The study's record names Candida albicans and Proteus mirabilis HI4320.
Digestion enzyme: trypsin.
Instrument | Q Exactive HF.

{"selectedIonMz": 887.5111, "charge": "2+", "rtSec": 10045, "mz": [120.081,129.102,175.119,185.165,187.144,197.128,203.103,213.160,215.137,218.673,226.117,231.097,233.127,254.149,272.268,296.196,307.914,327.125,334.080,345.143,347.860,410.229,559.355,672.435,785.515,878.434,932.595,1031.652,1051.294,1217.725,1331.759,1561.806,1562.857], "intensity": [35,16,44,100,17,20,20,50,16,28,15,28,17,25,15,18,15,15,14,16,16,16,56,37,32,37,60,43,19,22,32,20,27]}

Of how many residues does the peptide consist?
The peptide has 16 residues.

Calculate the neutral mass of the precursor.
With 1.00728 as the proton mass, (m/z − 1.00728) × 2 = 1773.008 Da.

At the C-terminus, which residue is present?
Arginine (R).

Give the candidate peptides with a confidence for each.
VITENGEVFLLGILTR (99%)

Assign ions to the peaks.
{"185.165": "a2", "932.595": "y8", "559.355": "y5", "213.160": "b2", "175.119": "y1", "1031.652": "y9", "672.435": "y6", "120.081": "imm F", "785.515": "y7", "1331.759": "y12", "231.097": "int(TE)", "1217.725": "y11", "197.128": "int(IT-H2O)", "203.103": "int(TE-CO)", "296.196": "b3-H2O", "187.144": "int(IT-CO)", "215.137": "int(IT)", "345.143": "int(TEN)"}

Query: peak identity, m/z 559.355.
At m/z 559.355 the ion is y5, which denotes the last 5 residues (GILTR), charge 1+.

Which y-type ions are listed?
y1, y5, y6, y7, y8, y9, y11 and y12.